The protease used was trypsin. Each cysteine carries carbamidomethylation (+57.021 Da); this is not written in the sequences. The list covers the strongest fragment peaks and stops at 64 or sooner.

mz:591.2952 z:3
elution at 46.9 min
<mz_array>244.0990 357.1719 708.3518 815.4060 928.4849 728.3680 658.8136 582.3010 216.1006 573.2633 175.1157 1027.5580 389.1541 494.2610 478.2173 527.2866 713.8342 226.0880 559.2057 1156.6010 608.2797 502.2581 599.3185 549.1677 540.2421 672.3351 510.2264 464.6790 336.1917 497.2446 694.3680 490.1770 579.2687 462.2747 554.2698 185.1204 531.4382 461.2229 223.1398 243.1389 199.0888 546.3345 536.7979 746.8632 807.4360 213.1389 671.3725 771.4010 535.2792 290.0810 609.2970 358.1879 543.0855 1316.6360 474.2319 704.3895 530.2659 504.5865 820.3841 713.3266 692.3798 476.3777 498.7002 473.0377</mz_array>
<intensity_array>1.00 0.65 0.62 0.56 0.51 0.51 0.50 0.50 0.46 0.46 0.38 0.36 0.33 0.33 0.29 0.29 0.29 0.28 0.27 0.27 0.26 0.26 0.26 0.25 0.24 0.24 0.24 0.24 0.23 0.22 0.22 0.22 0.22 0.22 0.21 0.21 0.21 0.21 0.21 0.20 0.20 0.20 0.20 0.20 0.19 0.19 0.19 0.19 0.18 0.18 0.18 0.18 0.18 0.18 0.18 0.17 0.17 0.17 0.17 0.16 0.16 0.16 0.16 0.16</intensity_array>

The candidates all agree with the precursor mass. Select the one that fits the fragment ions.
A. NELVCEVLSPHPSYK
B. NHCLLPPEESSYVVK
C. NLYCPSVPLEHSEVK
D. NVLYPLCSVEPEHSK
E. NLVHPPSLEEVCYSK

The answer is A.

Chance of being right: 99%
Fragment matches: 216.1006: a2+; 357.1719: b3+; 494.2610: y4+; 658.8136: y11++; 708.3518: y12++; 728.3680: y6+; 815.4060: y7+; 928.4849: y8+; 1027.5580: y9+; 1156.6010: y10+; 1316.6360: y11+